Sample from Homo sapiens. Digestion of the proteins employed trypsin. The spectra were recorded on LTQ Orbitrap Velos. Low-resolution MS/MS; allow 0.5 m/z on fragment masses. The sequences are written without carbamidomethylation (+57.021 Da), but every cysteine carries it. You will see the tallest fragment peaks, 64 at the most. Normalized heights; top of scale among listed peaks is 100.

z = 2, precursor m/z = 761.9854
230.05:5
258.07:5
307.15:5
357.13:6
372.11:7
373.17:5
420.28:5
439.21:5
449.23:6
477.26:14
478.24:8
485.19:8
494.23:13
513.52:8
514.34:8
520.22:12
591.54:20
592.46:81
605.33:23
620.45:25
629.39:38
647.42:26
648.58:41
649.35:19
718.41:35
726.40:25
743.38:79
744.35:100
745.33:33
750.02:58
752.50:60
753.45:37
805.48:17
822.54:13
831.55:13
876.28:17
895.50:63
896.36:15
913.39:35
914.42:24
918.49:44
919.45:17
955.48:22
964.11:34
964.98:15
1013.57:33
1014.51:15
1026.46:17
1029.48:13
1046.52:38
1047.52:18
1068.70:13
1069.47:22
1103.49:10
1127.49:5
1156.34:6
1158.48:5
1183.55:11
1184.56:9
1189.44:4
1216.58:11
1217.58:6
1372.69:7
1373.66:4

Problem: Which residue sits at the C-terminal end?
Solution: Lysine (K).

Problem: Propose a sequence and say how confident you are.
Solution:
1. LLIHQSLAGGIIGVK(+4.03), probability 99%

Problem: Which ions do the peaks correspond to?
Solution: 592.46: y12++; 752.50: p-H2O++; 918.49: y10; 1046.52: y11; 718.41: y8; 647.42: y7; 605.33: b5; 1047.52: y11 isotope; 805.48: b7; 919.45: y10 isotope; 477.26: b4; 1029.48: y11-NH3; 831.55: y9; 1183.55: y12; 1216.58: b12; 1103.49: b11; 1184.56: y12 isotope; 1372.69: b14; 449.23: a4; 1217.58: b12 isotope; 420.28: y4; 307.15: y3; 1373.66: b14 isotope

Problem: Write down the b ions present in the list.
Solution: b4, b5, b7, b11, b12 and b14.

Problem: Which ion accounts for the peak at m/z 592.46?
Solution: m/z 592.46 = y12++; the last 12 residues (HQSLAGGIIGVK), charge 2+.

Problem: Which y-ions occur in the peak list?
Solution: y3, y4, y7, y8, y9, y10, y11 and y12.